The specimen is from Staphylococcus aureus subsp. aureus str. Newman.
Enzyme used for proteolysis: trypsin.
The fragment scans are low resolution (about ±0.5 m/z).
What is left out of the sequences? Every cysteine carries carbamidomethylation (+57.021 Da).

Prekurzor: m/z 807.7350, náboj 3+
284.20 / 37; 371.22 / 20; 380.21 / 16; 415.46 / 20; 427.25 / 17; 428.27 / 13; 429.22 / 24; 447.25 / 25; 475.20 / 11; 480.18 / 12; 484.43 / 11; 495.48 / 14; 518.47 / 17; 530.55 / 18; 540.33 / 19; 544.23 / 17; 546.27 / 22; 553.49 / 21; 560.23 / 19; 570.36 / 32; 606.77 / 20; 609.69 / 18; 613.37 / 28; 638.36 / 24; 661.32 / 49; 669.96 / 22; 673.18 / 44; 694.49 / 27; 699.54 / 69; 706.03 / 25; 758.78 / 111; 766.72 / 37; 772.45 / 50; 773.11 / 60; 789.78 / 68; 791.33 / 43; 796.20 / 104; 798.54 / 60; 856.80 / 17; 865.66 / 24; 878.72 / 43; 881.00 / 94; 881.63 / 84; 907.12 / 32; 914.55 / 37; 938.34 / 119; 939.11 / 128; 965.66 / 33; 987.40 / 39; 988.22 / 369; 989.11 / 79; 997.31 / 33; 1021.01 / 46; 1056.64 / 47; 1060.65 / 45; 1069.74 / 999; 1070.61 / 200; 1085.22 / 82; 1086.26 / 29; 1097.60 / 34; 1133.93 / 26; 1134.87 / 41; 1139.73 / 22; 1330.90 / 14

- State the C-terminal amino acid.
  That is lysine (K).

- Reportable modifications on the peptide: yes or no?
  Yes, this peptide carries a heavy SILAC label on K2, a heavy SILAC label on K14 and a heavy SILAC label on K19.

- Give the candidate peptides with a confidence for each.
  {"FK(+8.01)YVDFTDYEQVEK(+8.01)EITDK(+8.01)": "secure"}

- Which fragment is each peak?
  284.20	b2
429.22	b3-H2O
447.25	b3
546.27	b4
553.49	y9^2
613.37	y5
661.32	b5
699.54	y11^2
758.78	y18^3
772.45	b12^2
791.33	b6-NH3
881.00	y14^2
938.34	y15^2
988.22	y16^2
1069.74	y17^2

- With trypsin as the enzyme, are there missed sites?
  No missed sites.